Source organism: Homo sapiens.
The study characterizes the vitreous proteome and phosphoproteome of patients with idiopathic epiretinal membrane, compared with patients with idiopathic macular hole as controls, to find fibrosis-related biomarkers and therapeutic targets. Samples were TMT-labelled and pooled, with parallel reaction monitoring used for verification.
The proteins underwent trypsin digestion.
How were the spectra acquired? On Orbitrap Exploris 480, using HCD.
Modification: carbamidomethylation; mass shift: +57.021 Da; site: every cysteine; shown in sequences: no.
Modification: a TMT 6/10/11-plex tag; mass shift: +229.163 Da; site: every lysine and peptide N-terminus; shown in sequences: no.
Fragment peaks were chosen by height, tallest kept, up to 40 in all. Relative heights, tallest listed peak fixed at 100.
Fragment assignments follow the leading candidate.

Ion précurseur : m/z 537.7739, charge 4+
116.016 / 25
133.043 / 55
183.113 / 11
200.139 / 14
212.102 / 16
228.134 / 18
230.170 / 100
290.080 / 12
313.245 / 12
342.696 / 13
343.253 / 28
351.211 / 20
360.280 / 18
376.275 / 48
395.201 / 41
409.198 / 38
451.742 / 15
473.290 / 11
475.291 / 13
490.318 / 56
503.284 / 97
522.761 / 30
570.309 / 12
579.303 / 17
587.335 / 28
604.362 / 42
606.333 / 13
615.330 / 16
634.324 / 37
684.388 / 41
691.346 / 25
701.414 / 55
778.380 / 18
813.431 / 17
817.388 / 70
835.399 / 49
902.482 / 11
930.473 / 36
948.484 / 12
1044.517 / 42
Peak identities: no assignments
Proposed sequence: no reliable match